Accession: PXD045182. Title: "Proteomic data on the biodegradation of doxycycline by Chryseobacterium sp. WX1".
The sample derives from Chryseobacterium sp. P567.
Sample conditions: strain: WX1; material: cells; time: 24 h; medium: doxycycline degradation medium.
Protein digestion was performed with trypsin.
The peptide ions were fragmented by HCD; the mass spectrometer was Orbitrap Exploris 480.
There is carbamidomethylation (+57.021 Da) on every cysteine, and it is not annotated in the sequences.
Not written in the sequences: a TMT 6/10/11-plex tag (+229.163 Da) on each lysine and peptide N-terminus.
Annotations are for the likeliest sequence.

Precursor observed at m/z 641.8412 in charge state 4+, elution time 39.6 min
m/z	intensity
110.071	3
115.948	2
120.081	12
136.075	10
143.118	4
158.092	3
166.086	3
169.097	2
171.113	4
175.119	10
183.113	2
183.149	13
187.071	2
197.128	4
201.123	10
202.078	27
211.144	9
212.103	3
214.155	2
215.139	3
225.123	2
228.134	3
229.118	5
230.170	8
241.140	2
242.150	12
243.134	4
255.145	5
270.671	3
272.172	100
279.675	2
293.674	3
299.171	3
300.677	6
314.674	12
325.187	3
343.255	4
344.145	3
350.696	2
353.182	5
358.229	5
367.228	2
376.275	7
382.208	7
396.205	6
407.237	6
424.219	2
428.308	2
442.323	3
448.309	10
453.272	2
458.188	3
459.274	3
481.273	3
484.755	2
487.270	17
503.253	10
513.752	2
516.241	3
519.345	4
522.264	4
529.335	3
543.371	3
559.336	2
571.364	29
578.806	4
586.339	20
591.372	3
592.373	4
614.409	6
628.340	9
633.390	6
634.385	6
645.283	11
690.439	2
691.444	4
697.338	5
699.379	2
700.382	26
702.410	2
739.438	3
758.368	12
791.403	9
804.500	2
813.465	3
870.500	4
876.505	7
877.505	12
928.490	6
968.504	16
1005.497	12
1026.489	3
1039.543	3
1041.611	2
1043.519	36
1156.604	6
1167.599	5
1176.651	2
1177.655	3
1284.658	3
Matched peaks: y1 +R 175.119 | y2 +P 272.172 | y4 +ED 516.241 | y5 +E 645.283 | y6 +I 758.368 | y8 +PI 968.504 | y8^2 484.755 | y9 +A 1039.543 | y11 +GA 1167.599 | b1 +Q 358.229 | b2 +E 487.270 | b3 +V 586.339 | b4 +N 700.382 | b5 +L 813.465 | b6 +D 928.490 | b7 +D 1043.519 | b8 +I 1156.604 | b9 +Q 1284.658 | y1-17 158.092 | y2-17 255.145 | b7-17 1026.489 | a2 459.274 | internal LG-28 143.118 | internal AP 169.097 | internal LG 171.113 | internal PI-28 183.149 | internal EV-28 201.123 | internal PI 211.144 | internal IQ-28 214.155 | internal IE-28 215.139 | internal IE-18 225.123 | internal NL 228.134 | internal EV 229.118 | internal IQ 242.150 | internal IE 243.134 | internal QLG 299.171 | internal LDD 344.145 | internal PIIE 453.272 | internal NLDD 458.188 | internal PIIEED 697.338 | intact tag 230.170
Sequence: QEVNLDDIQLGAAPIIEEDPR
Probability: 0.99
Precursor error: +1.0 ppm
Matched intensity: 55%
Protein match: Cold shock domain-containing protein (EU348_16455, A0A411DQM3)
Precursor neutral mass: 2563.336 Da